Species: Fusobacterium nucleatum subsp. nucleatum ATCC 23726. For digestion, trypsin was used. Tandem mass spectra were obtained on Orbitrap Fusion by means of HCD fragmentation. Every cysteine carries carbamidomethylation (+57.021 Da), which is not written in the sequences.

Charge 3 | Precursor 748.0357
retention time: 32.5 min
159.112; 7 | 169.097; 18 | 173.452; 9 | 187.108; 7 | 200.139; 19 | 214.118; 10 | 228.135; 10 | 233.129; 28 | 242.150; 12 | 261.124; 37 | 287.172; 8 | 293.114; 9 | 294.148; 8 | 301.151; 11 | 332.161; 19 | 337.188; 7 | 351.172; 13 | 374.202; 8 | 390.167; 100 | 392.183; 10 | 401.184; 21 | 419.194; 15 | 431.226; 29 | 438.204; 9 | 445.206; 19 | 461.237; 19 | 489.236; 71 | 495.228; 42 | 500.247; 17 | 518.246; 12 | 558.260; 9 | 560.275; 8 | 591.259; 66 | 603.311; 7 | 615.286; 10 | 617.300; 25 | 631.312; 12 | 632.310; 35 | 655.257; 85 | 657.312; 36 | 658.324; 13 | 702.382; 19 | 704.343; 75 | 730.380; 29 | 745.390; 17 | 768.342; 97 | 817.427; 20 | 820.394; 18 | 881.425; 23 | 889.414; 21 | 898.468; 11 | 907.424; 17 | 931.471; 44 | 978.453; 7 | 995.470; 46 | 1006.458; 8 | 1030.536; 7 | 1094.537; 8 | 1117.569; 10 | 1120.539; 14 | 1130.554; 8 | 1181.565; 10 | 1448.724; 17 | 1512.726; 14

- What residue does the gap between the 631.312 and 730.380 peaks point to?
  The peaks are 99.068 apart, matching valine (V) with residue mass 99.068.

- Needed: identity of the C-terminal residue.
  Lysine, i.e. K.

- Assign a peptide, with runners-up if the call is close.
  AGIPYEVPAYSVNIICGSGM(+15.99)K
P(correct): 99%

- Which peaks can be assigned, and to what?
  242.150	b3
287.172	y3-CH4SO
294.148	y2
301.151	internal SVN
332.161	internal PAY
351.172	y3
390.167	internal PYE
392.183	internal YEV
419.194	internal PAYS
431.226	y5-CH4SO
438.204	y4
489.236	y9-H2O²⁺
495.228	y5
591.259	y6-CH4SO
631.312	b6
632.310	internal PAYSVN
655.257	y6
702.382	a7
704.343	y7-CH4SO
730.380	b7
768.342	y7
817.427	y8-CH4SO
881.425	y8
898.468	b9
931.471	y9-CH4SO
995.470	y9
1030.536	y10-CH4SO
1094.537	y10
1117.569	y11-CH4SO
1130.554	b11-H2O
1181.565	y11
1448.724	y14-CH4SO
1512.726	y14

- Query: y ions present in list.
  y2, y3, y4, y5, y6, y7, y8, y9, y10, y11 and y14.

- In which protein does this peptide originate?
  Acetyl-CoA C-acetyltransferase (atoB, D5RE94), residues 73 to 93.

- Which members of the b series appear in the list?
  b3, b6, b7 and b9.

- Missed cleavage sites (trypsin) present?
  No site was missed.